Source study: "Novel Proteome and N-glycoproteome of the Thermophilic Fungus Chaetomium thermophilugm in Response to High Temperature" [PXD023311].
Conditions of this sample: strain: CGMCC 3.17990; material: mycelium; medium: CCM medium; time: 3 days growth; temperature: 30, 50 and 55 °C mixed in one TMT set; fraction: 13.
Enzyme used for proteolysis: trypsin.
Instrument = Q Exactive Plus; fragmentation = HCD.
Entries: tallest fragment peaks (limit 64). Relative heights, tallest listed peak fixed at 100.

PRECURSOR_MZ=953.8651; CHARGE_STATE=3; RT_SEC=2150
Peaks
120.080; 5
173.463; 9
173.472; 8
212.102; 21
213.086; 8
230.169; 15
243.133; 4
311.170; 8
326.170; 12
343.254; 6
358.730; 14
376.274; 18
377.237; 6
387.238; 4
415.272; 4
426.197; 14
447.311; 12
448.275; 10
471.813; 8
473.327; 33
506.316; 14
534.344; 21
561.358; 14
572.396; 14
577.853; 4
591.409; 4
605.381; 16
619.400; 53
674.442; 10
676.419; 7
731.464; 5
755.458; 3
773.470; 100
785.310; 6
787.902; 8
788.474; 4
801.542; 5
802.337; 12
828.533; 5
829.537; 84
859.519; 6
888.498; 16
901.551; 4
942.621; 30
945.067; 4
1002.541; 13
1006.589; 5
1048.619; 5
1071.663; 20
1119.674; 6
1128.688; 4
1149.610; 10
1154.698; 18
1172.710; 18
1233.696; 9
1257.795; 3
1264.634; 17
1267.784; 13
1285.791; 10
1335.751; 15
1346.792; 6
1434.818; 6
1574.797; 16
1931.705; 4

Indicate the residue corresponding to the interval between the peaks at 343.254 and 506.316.
The spacing of 163.062 matches tyrosine (Y), whose residue mass is 163.063.

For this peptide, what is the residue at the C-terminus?
Lysine, K.

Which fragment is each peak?
376.27 [y1+ +K[TMT6plex]] | 447.31 [y2+ +A] | 534.34 [y3+ +S] | 605.38 [y4+ +A] | 676.42 [y5+ +A] | 773.47 [y6+ +P] | 387.24 [y6++] | 888.50 [y7+ +D] | 1002.54 [y8+ +N] | 1149.61 [y9+ +F] | 1264.63 [y10+ +D] | 1574.80 [y13+ +PNV] | 787.90 [y13++] | 343.25 [b1+ +[TMT6plex]-L] | 506.32 [b2+ +Y] | 619.40 [b3+ +L] | 829.54 [b5+ +PL] | 942.62 [b6+ +I] | 1071.66 [b7+ +E] | 1172.71 [b8+ +T] | 1285.79 [b9+ +L] | 755.46 [y6-H2O+] | 1154.70 [b8-H2O+] | 1267.78 [b9-H2O+] | 591.41 [a3+] | 801.54 [a5+] | 1257.80 [a9+] | 212.10 [int PN] | 213.09 [int DP] | 243.13 [int IE] | 311.17 [int PNV] | 426.20 [int PNVD] | 120.08 [immonium F] | 230.17 [intact tag]

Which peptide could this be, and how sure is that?
#1 [TMT6plex]-LYLPLIETLPNVDFNDPAASAK[TMT6plex] (prob. 99%)

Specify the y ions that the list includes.
y1, y2, y3, y4, y5, y6, y7, y8, y9, y10 and y13.

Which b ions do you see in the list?
b1, b2, b3, b5, b6, b7, b8 and b9.

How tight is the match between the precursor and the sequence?
The computed m/z is 953.8685; the error is therefore -3.5 ppm.

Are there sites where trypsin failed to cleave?
Missed cleavages: none.